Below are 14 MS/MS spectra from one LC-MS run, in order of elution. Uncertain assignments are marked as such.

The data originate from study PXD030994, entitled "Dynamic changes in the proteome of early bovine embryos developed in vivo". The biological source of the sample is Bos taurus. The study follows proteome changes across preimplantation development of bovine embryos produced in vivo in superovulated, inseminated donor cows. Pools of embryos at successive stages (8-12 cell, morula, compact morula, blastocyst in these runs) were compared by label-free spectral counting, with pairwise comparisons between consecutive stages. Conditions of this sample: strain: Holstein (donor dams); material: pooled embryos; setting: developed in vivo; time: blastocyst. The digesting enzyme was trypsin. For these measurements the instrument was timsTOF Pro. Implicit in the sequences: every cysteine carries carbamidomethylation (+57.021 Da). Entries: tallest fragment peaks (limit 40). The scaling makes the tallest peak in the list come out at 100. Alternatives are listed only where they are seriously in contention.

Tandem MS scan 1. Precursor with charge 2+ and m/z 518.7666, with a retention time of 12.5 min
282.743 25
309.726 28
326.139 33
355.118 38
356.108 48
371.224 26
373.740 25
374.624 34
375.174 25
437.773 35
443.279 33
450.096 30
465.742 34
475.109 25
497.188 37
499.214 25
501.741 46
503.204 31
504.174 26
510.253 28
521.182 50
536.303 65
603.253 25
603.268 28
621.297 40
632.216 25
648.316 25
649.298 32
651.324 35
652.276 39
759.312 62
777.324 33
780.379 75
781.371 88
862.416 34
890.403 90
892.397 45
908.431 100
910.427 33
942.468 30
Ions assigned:
* 536.303 = y_4
* 651.324 = y_5
* 780.379 = y_6
* 908.431 = y_7
* 371.224 = y_3-H2O
* 510.253 = precursor-NH3(2+)
What it could be:
1. KQEDFELK - very strong
Molecular formula: C46H73N11O16
Error: -4.8 ppm
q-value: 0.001
Taxon: Bos taurus

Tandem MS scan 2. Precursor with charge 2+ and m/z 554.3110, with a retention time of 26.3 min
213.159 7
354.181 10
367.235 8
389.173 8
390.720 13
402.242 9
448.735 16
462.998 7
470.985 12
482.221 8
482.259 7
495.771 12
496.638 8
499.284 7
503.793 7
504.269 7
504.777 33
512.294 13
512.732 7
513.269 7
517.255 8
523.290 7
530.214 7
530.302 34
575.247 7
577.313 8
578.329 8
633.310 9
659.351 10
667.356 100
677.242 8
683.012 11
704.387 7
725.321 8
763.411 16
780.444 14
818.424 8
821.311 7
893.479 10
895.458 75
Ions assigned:
* 402.242 = y_3
* 530.302 = y_4
* 667.356 = y_5
* 780.444 = y_6
* 390.720 = y_6(2+)
* 895.458 = y_7
* 504.777 = y_8(2+)
* 213.159 = b_2
* 578.329 = b_5
* 513.269 = y_4-NH3
* 763.411 = y_6-NH3
* 495.771 = y_8-H2O(2+)
What it could be:
1. VLDIHQNLR - very strong
Molecular formula: C48H82N16O14
Error: -11.0 ppm
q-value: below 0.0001
Taxon: Bos taurus

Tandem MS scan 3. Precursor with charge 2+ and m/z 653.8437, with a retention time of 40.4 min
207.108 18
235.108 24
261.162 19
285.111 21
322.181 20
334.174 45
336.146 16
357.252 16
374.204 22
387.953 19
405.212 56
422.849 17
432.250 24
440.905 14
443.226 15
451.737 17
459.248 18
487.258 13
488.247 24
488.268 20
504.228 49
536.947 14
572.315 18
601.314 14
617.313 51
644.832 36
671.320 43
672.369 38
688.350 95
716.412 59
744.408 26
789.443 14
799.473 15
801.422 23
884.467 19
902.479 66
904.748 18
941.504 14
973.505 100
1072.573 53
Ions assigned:
* 716.412 = y_6
* 973.505 = y_8
* 487.258 = y_8(2+)
* 1072.573 = y_9
* 235.108 = b_2
* 334.174 = b_3
* 207.108 = a_2
* 644.832 = precursor-H2O(2+)
What it could be:
1. FSVEQGITRNR - strong
Molecular formula: C55H91N19O18
Error: -4.7 ppm
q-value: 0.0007
Taxon: Bos taurus

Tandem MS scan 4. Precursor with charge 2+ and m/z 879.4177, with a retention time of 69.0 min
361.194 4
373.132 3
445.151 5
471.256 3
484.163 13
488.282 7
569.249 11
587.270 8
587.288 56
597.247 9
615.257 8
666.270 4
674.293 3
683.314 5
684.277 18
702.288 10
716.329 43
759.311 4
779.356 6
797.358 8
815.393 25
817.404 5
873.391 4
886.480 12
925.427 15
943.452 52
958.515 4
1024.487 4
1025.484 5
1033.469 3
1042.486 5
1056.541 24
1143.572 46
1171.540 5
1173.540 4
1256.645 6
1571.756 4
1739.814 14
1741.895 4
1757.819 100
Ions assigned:
* 361.194 = y_2
* 587.288 = y_4
* 716.329 = y_5
* 815.393 = y_6
* 943.452 = y_7
* 1056.541 = y_8
* 1143.572 = y_9
* 1256.645 = y_10
* 1571.756 = y_13
* 445.151 = b_4
* 615.257 = b_6
* 702.288 = b_7
* 1042.486 = b_10
* 1171.540 = b_11
* 484.163 = b_5-H2O
* 597.247 = b_6-H2O
* 684.277 = b_7-H2O
* 797.358 = b_8-H2O
* 925.427 = b_9-H2O
* 1024.487 = b_10-H2O
* 1025.484 = b_10-NH3
* 674.293 = a_7
* 1757.819 = precursor
* 373.132 = internal GEEG
What it could be:
1. EGEEGLSLQVEPEWR - very strong
Molecular formula: C76H116N20O28
Error: -3.4 ppm
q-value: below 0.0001
Taxon: Bos taurus

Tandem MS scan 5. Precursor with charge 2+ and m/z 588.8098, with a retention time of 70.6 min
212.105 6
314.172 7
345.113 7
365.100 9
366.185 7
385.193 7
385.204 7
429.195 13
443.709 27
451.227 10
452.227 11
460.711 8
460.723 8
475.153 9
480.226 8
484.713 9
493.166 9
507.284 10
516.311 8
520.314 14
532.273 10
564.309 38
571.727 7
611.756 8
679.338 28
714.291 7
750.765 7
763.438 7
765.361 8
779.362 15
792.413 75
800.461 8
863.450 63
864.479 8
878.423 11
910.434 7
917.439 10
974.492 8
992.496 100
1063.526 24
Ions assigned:
* 451.227 = y_3
* 564.309 = y_4
* 679.338 = y_5
* 792.413 = y_6
* 863.450 = y_7
* 992.496 = y_8
* 1063.526 = y_9
* 532.273 = y_9(2+)
* 314.172 = b_3
* 385.204 = b_4
* 974.492 = y_8-H2O
* 429.195 = internal EALD
What it could be:
1. LAEALDLFER - very strong
Molecular formula: C53H85N13O17
Error: -11.5 ppm
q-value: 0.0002
Taxon: Bos taurus

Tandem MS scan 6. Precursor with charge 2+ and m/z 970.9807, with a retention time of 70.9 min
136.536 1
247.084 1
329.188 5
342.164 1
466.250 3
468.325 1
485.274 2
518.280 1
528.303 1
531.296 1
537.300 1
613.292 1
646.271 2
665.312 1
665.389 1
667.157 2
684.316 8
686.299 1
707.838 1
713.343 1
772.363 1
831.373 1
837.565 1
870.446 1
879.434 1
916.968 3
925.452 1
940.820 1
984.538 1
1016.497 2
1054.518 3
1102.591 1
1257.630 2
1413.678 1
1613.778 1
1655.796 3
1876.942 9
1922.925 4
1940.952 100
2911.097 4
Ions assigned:
* 329.188 = y_3
* 466.250 = y_4
* 613.292 = y_5
* 684.316 = y_6
* 925.452 = y_8
* 1413.678 = y_12
* 1655.796 = y_14
* 528.303 = b_5
* 1016.497 = b_9
* 1257.630 = b_11
* 870.446 = b_8-H2O
* 1940.952 = precursor
What it could be:
1. ALTLESCLQQLAM[+15.9949]HPGR - strong
Molecular formula: C81H137N25O26S2
Error: -7.2 ppm
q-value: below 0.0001
Taxon: Bos taurus

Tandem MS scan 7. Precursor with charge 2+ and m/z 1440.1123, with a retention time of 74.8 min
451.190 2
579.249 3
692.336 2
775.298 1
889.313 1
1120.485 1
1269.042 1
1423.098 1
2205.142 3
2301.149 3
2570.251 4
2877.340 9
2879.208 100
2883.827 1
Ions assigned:
* 451.190 = y_3
* 579.249 = y_4
* 692.336 = y_5
* 775.298 = b_7
* 1120.485 = b_10
* 889.313 = b_8-NH3
* 2879.208 = precursor
What it could be:
1. EAQNTCAMLTTFNEIDM[+15.9949]SNIQEM[+15.9949]R - weak

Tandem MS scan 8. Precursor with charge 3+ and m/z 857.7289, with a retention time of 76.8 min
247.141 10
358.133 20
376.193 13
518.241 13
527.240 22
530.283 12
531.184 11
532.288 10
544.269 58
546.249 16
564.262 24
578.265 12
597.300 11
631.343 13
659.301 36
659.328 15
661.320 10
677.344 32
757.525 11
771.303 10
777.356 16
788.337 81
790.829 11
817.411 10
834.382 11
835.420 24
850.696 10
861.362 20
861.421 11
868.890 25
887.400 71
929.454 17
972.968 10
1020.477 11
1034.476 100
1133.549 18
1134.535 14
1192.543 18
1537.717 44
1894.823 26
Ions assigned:
* 544.269 = y_5
* 659.301 = y_6
* 788.337 = y_7
* 887.400 = y_8
* 1034.476 = y_9
* 1133.549 = y_10
* 868.890 = y_16(2+)
* 1894.823 = y_18
* 564.262 = b_5
* 677.344 = b_6
* 835.420 = b_8
* 1192.543 = b_12
* 1537.717 = b_15
* 527.240 = y_5-NH3
* 771.303 = y_7-NH3
* 546.249 = b_5-H2O
* 659.328 = b_6-H2O
* 817.411 = b_8-H2O
* 247.141 = internal VF
* 358.133 = internal GQGD
What it could be:
1. FTVDTISAGQGDVM[+15.9949]VFVEDPEGNK - strong
Molecular formula: C111H171N27O41S
Error: -7.7 ppm
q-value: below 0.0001
Taxon: Bos taurus

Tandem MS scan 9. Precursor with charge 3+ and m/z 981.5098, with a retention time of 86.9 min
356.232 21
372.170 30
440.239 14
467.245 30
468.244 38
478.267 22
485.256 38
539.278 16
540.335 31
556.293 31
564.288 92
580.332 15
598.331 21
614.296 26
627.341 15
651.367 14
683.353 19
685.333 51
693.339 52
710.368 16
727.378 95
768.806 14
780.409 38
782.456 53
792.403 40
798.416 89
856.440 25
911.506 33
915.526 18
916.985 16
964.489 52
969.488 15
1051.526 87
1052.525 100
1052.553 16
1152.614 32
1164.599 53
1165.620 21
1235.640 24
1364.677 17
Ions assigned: -
What it could be: no peptide assigned
A peptide near this m/z would explain some peaks: ELLELEALSTAVESTGTAK (2+), giving y_7 693.339, b_8 911.506, y_10 964.489, y_11 1051.526, y_13 1235.640

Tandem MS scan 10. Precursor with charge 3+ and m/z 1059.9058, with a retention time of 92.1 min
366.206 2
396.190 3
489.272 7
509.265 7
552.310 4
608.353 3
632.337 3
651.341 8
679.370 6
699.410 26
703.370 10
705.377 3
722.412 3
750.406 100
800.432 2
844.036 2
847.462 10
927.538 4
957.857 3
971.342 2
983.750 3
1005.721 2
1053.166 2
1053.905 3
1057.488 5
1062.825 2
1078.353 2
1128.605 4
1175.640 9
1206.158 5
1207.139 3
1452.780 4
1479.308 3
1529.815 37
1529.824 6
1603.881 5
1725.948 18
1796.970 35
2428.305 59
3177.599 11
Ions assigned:
* 489.272 = y_4
* 699.410 = y_6
* 927.538 = y_8
* 1175.640 = y_10
* 1529.824 = y_14
* 1725.948 = y_16
* 1796.970 = y_17
* 2428.305 = y_24
* 509.265 = b_6
* 651.341 = b_8
* 750.406 = b_9
* 847.462 = b_10
* 1128.605 = b_13
* 1452.780 = b_17
* 1206.158 = y_24-NH3(2+)
* 722.412 = a_9
* 1053.905 = precursor-H2O(3+)
What it could be:
1. AAPTPAAAVPPPSPGVAPVPTGVFTDIPISNIR - strong
Molecular formula: C146H233N37O42
Error: -8.7 ppm
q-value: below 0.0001
Taxon: Bos taurus

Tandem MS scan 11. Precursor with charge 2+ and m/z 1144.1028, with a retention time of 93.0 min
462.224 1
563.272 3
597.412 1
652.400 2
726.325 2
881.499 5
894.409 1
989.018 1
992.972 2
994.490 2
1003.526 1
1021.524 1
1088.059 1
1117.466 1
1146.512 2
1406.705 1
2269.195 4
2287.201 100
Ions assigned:
* 462.224 = y_4
* 563.272 = y_5
* 726.325 = y_6
* 1406.705 = y_12
* 652.400 = b_6
* 881.499 = b_8
* 2287.201 = precursor
What it could be:
1. IPTLLNTQPLLELDYTATDR - weak

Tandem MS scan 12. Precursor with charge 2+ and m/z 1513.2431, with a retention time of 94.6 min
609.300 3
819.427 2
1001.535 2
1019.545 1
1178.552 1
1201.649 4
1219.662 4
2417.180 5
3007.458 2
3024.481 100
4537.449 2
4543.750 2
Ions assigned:
* 2417.180 = y_22
* 609.300 = b_5
* 819.427 = b_7
* 1019.545 = b_9
* 1219.662 = b_11
* 1001.535 = b_9-H2O
* 1201.649 = b_11-H2O
What it could be:
1. LFNSFPITVTVPQEVSSPDFMENAVEK - weak
2. LFNSFPITVTVPQEVSSPNFMENVAEK picked at isotope +1 - very weak
More than one sequence is compatible with the scan.

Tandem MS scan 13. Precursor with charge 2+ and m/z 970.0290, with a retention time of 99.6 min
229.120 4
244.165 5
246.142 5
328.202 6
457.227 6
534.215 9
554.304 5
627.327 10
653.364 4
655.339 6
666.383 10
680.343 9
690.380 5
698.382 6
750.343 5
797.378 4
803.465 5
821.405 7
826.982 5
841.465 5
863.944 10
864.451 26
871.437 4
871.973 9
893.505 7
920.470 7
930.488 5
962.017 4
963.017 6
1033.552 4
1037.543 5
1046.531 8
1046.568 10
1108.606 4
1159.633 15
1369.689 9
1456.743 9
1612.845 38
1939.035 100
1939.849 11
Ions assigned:
* 244.165 = y_2
* 690.380 = y_6
* 803.465 = y_7
* 1046.568 = y_9
* 1159.633 = y_10
* 1612.845 = y_14
* 863.944 = y_15(2+)
* 893.505 = b_8
* 1939.035 = precursor
What it could be:
1. LVNPDQLLNEIM[+15.9949]SVLPK - strong
Molecular formula: C86H147N21O27S
Error: -3.2 ppm
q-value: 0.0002
Taxon: Bos taurus

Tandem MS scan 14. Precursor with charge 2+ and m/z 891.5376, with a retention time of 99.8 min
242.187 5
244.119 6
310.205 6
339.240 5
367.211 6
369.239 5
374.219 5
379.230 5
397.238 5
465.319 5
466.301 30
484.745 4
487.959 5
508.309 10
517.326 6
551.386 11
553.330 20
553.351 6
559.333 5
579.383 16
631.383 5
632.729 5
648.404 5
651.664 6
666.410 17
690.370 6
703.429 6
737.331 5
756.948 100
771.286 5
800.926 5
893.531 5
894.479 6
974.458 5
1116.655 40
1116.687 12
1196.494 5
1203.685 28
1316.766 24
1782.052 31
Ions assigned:
* 517.326 = y_5
* 1116.655 = y_10
* 1203.685 = y_11
* 1316.766 = y_12
* 756.948 = y_14(2+)
* 466.301 = b_5
* 579.383 = b_6
* 666.410 = b_7
* 648.404 = b_7-H2O
* 242.187 = a_3
* 551.386 = a_6
* 1782.052 = precursor
* 397.238 = internal PVLS
What it could be:
1. VGLPVLSPEFLLTGVLK - strong
Molecular formula: C86H144N18O22
Error: -5.4 ppm
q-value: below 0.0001
Taxon: Bos taurus